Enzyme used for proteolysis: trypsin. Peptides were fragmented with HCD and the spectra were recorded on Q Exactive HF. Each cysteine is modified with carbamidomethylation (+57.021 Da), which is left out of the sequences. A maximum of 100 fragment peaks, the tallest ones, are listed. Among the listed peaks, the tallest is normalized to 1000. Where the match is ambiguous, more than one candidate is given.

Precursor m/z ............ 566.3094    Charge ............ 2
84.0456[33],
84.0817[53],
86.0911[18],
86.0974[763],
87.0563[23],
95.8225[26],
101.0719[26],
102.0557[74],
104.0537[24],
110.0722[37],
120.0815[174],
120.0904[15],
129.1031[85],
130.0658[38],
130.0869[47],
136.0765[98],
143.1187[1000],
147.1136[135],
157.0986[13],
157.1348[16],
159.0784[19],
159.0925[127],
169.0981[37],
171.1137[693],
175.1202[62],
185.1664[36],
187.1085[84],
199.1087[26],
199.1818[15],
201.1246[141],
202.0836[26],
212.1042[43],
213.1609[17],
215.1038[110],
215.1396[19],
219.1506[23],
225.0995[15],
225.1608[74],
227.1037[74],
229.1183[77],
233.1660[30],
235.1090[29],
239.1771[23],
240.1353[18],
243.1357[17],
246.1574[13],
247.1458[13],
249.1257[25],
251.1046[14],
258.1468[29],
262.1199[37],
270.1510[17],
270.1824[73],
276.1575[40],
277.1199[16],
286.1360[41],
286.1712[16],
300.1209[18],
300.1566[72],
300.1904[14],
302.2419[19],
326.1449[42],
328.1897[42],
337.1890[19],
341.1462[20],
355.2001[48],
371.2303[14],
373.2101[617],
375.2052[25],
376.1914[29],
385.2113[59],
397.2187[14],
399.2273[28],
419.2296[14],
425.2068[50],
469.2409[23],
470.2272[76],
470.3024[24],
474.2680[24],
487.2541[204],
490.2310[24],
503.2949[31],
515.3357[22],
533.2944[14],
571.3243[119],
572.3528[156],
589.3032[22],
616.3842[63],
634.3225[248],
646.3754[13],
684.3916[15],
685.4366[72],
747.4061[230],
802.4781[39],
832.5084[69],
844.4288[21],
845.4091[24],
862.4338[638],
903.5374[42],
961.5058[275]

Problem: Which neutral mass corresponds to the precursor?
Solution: The expression (m/z − 1.00728) × 2 evaluates to 1130.604 Da.

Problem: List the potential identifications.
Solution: GLVDLFNPEK (99%)

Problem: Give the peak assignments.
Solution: 143.12 -> a2, 86.10 -> immonium L/I, 171.11 -> b2, 862.43 -> y7, 373.21 -> y3, 961.51 -> y8, 634.32 -> y5, 747.41 -> y6, 487.25 -> y4, 120.08 -> immonium F, 201.12 -> internal DL-CO, 147.11 -> y1, 215.10 -> internal VD, 129.10 -> y1-H2O, 187.11 -> internal VD-CO, 229.12 -> internal DL, 470.23 -> y4-NH3, 227.10 -> internal PE, 102.06 -> immonium E, 270.18 -> b3, 385.21 -> b4, 84.08 -> immonium K-NH3, 355.20 -> y3-H2O, 130.09 -> y1-NH3, 212.10 -> internal NP, 328.19 -> internal LVD, 276.16 -> y2, 262.12 -> internal FN, 185.17 -> internal LV-CO, 84.05 -> immonium E-H2O, 376.19 -> internal DLF, 258.15 -> y2-H2O, 199.11 -> internal PE-CO, 375.21 -> internal LFN, 490.23 -> internal DLFN, 845.41 -> y7-NH3, 469.24 -> y4-H2O, 87.06 -> immonium N, 844.43 -> y7-H2O, 341.15 -> internal NPE, 213.16 -> internal LV

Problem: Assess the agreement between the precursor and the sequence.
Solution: Against the calculated m/z of 566.3059, the error is +6.2 ppm.